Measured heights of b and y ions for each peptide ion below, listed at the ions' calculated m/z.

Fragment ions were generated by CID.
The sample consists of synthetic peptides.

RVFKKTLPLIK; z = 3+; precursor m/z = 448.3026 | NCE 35
- mz[130.602]=4 (y2++)
- mz[147.113]=9 (y1)
- mz[187.144]=2 (y3++)
- mz[256.177]=2 (b2)
- mz[260.197]=5 (y2)
- mz[266.174]=7 (b4++)
- mz[292.213]=1 (y5++)
- mz[330.221]=64 (b5++)
- mz[342.736]=3 (y6++)
- mz[373.281]=2 (y3)
- mz[380.745]=6 (b6++)
- mz[403.245]=9 (b3)
- mz[406.784]=25 (y7++)
- mz[437.287]=31 (b7++)
- mz[470.334]=28 (y4)
- mz[485.813]=5 (b8++)
- mz[531.340]=100 (b4)
- mz[542.355]=27 (b9++)
- mz[544.366]=2 (y9++)
- mz[583.418]=20 (y5)
- mz[593.900]=3 (y10++)
- mz[598.898]=57 (b10++)
- mz[659.435]=5 (b5)
- mz[684.465]=50 (y6)
- mz[812.560]=7 (y7)
- mz[873.567]=6 (b7)

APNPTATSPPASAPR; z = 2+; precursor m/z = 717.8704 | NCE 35
- mz[272.172]=4 (y2)
- mz[283.140]=4 (b3)
- mz[343.209]=4 (y3)
- mz[348.195]=4 (y7++)
- mz[430.241]=3 (y4)
- mz[442.235]=1 (y9++)
- mz[481.241]=5 (b5)
- mz[501.278]=3 (y5)
- mz[552.278]=11 (b6)
- mz[576.804]=36 (y12++)
- mz[598.331]=7 (y6)
- mz[633.826]=15 (y13++)
- mz[653.325]=8 (b7)
- mz[682.352]=15 (y14++)
- mz[695.383]=100 (y7)
- mz[740.357]=9 (b8)
- mz[782.416]=47 (y8)
- mz[883.463]=57 (y9)
- mz[954.500]=23 (y10)
- mz[1005.500]=1 (b11)
- mz[1055.548]=8 (y11)
- mz[1092.532]=1 (b12)
- mz[1152.601]=45 (y12)
- mz[1163.569]=3 (b13)
- mz[1266.644]=9 (y13)

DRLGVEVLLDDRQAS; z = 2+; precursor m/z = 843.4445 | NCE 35
- mz[272.135]=2 (b2)
- mz[461.247]=21 (y4)
- mz[541.309]=2 (b5)
- mz[555.811]=2 (b10++)
- mz[576.274]=53 (y5)
- mz[613.325]=1 (b11++)
- mz[622.828]=2 (y11++)
- mz[670.352]=9 (b6)
- mz[691.301]=10 (y6)
- mz[707.880]=2 (y13++)
- mz[755.405]=6 (b13++)
- mz[769.420]=5 (b7)
- mz[785.931]=100 (y14++)
- mz[790.923]=15 (b14++)
- mz[804.385]=6 (y7)
- mz[882.504]=4 (b8)
- mz[917.469]=5 (y8)
- mz[995.588]=16 (b9)
- mz[1016.537]=9 (y9)
- mz[1110.615]=66 (b10)
- mz[1145.580]=4 (y10)
- mz[1225.642]=23 (b11)
- mz[1244.648]=1 (y11)
- mz[1301.670]=3 (y12)
- mz[1414.754]=4 (y13)

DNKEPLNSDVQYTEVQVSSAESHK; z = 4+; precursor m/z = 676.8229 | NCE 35
- mz[230.077]=4 (b2)
- mz[244.111]=1 (b4++)
- mz[250.627]=1 (y4++)
- mz[282.143]=2 (y8+++)
- mz[284.172]=3 (y2)
- mz[292.637]=3 (b5++)
- mz[324.830]=4 (y9+++)
- mz[329.661]=1 (y6++)
- mz[349.179]=4 (b6++)
- mz[358.172]=4 (b3)
- mz[371.204]=5 (y3)
- mz[373.177]=3 (y7++)
- mz[400.867]=2 (y11+++)
- mz[406.201]=9 (b7++)
- mz[434.549]=3 (y12+++)
- mz[449.717]=4 (b8++)
- mz[486.741]=3 (y9++)
- mz[487.215]=15 (b4)
- mz[488.904]=5 (y13+++)
- mz[500.246]=6 (y4)
- mz[507.230]=11 (b9++)
- mz[531.590]=19 (y14+++)
- mz[536.275]=6 (y10++)
- mz[556.765]=17 (b10++)
- mz[564.613]=11 (y15+++)
- mz[571.283]=10 (y5)
- mz[584.267]=8 (b5)
- mz[600.796]=12 (y11++)
- mz[602.955]=14 (y16+++)
- mz[620.794]=25 (b11++)
- mz[631.966]=18 (y17+++)
- mz[651.320]=53 (y12++)
- mz[658.315]=32 (y6)
- mz[669.980]=6 (y18+++)
- mz[697.352]=10 (b6)
- mz[702.326]=19 (b12++)
- mz[707.675]=7 (y19+++)
- mz[732.852]=79 (y13++)
- mz[740.026]=44 (y20+++)
- mz[745.348]=9 (y7)
- mz[783.040]=15 (y21+++)
- mz[796.881]=100 (y14++)
- mz[811.394]=12 (b7)
- mz[817.371]=7 (b14++)
- mz[825.738]=17 (y22+++)
- mz[844.416]=14 (y8)
- mz[846.415]=44 (y15++)
- mz[853.393]=11 (b23+++)
- mz[863.752]=5 (y23+++)
- mz[898.427]=4 (b8)
- mz[903.929]=27 (y16++)
- mz[930.934]=2 (b16++)
- mz[947.445]=31 (y17++)
- mz[972.474]=4 (y9)
- mz[980.468]=3 (b17++)
- mz[1004.466]=19 (y18++)
- mz[1013.453]=9 (b9)
- mz[1071.543]=1 (y10)
- mz[1103.019]=3 (b20++)
- mz[1109.535]=1 (y20++)
- mz[1112.522]=5 (b10)

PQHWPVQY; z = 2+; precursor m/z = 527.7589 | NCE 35
- mz[182.081]=17 (y1)
- mz[226.119]=3 (b2)
- mz[310.140]=17 (y2)
- mz[323.658]=2 (b5++)
- mz[363.178]=14 (b3)
- mz[373.193]=10 (b6++)
- mz[409.208]=2 (y3)
- mz[415.203]=5 (y6++)
- mz[437.222]=100 (b7++)
- mz[479.233]=2 (y7++)
- mz[506.261]=50 (y4)
- mz[549.257]=32 (b4)
- mz[646.310]=4 (b5)
- mz[692.340]=17 (y5)
- mz[745.378]=37 (b6)
- mz[829.399]=2 (y6)
- mz[873.437]=23 (b7)